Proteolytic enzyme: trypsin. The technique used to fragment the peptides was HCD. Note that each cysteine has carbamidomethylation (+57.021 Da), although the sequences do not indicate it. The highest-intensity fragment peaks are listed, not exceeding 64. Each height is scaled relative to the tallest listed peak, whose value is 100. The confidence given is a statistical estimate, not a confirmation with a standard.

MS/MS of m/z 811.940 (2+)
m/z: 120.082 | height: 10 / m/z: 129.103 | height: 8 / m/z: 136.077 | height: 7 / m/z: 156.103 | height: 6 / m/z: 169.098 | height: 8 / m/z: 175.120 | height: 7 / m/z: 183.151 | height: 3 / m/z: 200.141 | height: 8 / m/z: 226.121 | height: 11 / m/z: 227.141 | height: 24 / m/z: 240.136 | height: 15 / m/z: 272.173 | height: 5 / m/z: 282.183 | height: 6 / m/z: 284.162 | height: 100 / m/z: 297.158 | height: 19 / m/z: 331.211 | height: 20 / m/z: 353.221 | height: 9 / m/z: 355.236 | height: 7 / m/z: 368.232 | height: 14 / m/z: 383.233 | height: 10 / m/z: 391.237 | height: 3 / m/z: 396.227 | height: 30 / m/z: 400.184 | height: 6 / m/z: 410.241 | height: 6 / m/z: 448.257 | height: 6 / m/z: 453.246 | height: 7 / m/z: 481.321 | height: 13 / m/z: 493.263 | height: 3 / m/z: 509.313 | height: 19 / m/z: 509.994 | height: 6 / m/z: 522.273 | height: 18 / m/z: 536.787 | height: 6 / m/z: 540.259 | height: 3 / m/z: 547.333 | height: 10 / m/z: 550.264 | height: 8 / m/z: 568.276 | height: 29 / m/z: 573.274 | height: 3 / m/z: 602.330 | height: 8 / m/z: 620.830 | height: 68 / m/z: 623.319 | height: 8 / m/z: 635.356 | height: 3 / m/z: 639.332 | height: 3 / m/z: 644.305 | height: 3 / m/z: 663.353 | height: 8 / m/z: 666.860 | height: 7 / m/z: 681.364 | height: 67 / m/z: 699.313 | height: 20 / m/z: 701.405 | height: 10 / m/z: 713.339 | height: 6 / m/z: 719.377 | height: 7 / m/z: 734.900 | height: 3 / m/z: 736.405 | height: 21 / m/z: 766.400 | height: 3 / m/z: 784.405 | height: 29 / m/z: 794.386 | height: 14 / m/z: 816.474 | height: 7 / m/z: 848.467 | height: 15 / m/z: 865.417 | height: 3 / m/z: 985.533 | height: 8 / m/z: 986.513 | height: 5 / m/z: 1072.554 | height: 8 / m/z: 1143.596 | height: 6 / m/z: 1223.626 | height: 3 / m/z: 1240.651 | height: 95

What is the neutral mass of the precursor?
The expression (m/z − 1.00728) × 2 evaluates to 1621.865 Da.

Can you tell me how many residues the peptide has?
Length: 16 residues.

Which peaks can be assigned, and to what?
175.120  y_1
331.211  y_3
602.330  y_6
701.405  y_7
848.467  y_8
985.533  y_9
493.263  y_9^2
1072.554  y_10
536.787  y_10^2
1143.596  y_11
1240.651  y_12
620.830  y_12^2
156.103  b_1
227.141  b_2
284.162  b_3
383.233  b_4
1223.626  y_12-NH3
355.236  a_4
169.098  internal PA
540.259  internal PASHF
639.332  internal PASHFV
120.082  imm. F

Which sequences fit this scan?
[Acetyl]-LAGVPASHFVGVDGVR, probability 99%

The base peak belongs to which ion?
The ion b_3 accounts for m/z 284.162: the first 3 residues (LAG), charge 1+.

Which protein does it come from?
Protocadherin gamma-A4 (PCDHGA4, Q9Y5G9), residues 763 to 778; the same sequence is also encoded elsewhere (other genes: 1).